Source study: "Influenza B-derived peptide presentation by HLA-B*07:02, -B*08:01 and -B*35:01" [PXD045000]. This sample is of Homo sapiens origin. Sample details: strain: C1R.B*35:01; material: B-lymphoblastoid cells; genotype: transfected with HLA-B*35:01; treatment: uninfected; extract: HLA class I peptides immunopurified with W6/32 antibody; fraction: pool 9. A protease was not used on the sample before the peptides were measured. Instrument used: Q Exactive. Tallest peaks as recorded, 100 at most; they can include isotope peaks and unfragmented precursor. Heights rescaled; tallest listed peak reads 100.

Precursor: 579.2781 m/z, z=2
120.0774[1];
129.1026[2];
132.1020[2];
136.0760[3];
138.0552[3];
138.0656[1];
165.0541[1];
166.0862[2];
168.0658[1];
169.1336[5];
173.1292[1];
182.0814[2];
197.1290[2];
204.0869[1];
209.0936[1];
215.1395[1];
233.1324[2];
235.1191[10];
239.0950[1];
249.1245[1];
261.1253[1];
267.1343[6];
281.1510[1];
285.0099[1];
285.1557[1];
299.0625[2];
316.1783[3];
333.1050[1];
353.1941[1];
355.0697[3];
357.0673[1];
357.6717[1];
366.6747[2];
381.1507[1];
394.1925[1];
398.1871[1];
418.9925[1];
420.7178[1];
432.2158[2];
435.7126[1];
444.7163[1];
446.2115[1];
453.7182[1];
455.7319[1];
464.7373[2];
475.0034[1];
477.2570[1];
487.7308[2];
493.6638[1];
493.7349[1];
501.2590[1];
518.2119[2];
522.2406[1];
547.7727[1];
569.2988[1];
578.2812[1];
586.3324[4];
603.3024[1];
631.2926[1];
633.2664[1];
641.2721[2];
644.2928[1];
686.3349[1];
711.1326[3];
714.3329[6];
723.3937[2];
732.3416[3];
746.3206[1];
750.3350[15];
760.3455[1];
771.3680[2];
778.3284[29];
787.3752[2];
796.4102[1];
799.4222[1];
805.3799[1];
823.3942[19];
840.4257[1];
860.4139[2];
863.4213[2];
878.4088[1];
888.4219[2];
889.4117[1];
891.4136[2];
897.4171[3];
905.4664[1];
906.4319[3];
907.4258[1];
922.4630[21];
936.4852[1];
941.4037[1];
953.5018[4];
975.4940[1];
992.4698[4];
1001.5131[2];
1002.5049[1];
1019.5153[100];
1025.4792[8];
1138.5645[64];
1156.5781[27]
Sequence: M(+15.99)LHQDHITF
Probability correct: 0.90
Mods: oxidation on M1; Elemental formula: C51H76N14O15S; Calculated monoisotopic mass: 1156.5335 Da; Precursor error: +7.0 ppm; Intensity explained: 18%; Cleavages seen: 6 of 8; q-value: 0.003; From protein: Cytoplasmic dynein 1 heavy chain 1 (DYNC1H1, Q14204); Protein positions: 3875-3883; Protein's organism: Homo sapiens; Observed mass: 1156.542 Da; Residues the ladder does not order: M1-L2, Q4-D5
Annotated peaks: 166.0862 -> y1, 267.1343 -> y2, 897.4171 -> y7, 261.1253 -> b2, 398.1871 -> b3, 641.2721 -> b5, 778.3284 -> b6, 891.4136 -> b7, 446.2115 -> b7^2+, 992.4698 -> b8, 249.1245 -> y2-H2O, 197.1290 -> b2-CH4SO, 714.3329 -> b6-CH4SO, 487.7308 -> b8-H2O^2+, 233.1324 -> a2, 750.3350 -> a6, 863.4213 -> a7